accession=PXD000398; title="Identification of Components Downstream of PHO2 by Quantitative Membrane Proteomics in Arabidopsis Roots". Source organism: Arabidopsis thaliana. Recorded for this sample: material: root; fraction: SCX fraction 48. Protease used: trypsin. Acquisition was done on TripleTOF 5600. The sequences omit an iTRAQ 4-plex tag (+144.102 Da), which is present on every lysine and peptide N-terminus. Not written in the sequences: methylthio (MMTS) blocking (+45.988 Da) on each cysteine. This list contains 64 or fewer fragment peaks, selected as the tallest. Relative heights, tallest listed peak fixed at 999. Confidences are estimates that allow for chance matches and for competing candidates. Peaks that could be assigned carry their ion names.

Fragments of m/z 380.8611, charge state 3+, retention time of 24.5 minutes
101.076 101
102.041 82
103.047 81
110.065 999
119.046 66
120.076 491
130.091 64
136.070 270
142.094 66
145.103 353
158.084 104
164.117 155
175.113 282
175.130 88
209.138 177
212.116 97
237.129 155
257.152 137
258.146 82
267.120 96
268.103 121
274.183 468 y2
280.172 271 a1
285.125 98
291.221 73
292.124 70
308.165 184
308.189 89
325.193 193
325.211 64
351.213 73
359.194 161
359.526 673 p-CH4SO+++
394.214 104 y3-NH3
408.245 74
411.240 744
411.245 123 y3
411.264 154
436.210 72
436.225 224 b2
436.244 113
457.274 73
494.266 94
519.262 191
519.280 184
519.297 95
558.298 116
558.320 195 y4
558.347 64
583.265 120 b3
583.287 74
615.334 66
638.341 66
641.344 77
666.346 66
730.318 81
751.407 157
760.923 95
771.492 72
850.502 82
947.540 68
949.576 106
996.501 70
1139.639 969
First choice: YQM[+15.9949]FHVR
Assignment confidence: 0.90
Modifications: oxidation on M3
Chemical formula: C49[13C]3H77N14[15N]O12S
Calculated monoisotopic mass: 1139.5668 Da
Matched intensity: 19%
Bonds covered: 4 of 6
Observed mass: 1139.561 Da
Order not fixed by the main ion series: Y1-Q2, V6-R7